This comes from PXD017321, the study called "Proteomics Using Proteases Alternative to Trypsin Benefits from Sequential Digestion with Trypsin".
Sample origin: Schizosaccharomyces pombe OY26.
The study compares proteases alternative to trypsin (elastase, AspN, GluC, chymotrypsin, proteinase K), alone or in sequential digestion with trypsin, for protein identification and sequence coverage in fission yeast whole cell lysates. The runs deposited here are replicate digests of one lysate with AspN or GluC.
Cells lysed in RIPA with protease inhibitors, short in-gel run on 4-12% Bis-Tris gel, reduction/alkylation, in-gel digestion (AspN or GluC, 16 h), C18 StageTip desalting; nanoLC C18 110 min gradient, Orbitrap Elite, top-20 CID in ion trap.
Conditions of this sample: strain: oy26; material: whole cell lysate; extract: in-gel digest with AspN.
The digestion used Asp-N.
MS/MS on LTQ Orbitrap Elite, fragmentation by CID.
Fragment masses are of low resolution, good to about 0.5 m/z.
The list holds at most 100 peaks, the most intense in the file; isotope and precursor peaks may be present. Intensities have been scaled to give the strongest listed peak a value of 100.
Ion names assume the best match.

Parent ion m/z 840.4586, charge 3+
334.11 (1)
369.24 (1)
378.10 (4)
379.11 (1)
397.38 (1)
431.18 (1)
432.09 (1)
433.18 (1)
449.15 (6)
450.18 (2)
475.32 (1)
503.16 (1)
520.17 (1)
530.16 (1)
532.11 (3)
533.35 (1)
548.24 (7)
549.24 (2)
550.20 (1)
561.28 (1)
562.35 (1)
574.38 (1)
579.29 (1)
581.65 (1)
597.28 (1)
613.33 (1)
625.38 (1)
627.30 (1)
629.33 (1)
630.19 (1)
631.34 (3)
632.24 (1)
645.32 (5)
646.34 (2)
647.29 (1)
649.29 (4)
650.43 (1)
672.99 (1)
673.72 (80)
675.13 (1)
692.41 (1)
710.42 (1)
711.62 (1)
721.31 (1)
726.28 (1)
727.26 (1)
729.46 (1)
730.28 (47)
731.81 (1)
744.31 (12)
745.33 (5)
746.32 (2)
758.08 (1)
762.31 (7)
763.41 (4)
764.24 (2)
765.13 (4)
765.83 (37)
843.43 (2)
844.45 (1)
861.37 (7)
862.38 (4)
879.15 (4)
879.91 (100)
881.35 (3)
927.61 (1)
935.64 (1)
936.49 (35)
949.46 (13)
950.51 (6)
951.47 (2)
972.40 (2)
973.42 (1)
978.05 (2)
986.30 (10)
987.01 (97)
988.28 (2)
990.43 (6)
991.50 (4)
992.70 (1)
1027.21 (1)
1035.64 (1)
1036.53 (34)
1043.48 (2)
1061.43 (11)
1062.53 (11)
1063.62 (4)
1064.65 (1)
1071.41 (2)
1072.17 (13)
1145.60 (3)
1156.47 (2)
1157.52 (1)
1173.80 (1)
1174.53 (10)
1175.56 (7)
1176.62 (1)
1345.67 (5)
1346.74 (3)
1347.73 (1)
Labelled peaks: 949.46 y8 | 1062.53 y9 | 1345.67 y12 | 673.72 y12(2+) | 730.28 y13(2+) | 765.83 y14(2+) | 879.91 y16(2+) | 936.49 y17(2+) | 987.01 y18(2+) | 1036.53 y19(2+) | 1071.41 y20(2+) | 1145.60 y21(2+) | 378.10 b3 | 449.15 b4 | 548.24 b5 | 649.29 b6 | 762.31 b7 | 861.37 b8 | 990.43 b9 | 1061.43 b10 | 1174.53 b11 | 744.31 b7-H2O | 379.11 b3+i | 450.18 b4+i | 549.24 b5+i | 650.43 b6+i | 745.33 b7-H2O+i | 763.41 b7+i | 862.38 b8+i | 950.51 y8+i | 991.50 b9+i | 1063.62 y9+i | 1175.56 b11+i | 1346.74 y12+i
Hits:
  DDFAVTLVEALPSVLPMFSAKLR	0.99
Elemental formula: C116H187N27O33S
Calculated monoisotopic mass: 2518.3505 Da
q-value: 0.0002
Protein: Probable NADH-ubiquinone oxidoreductase C3A11.07, mitochondrial (SPAC3A11.07, O14121)
Position in protein: 290-312
Taxon: Schizosaccharomyces pombe
Observed mass: 2518.354 Da
Order not shown by the fragments: P12-V14, P16-R23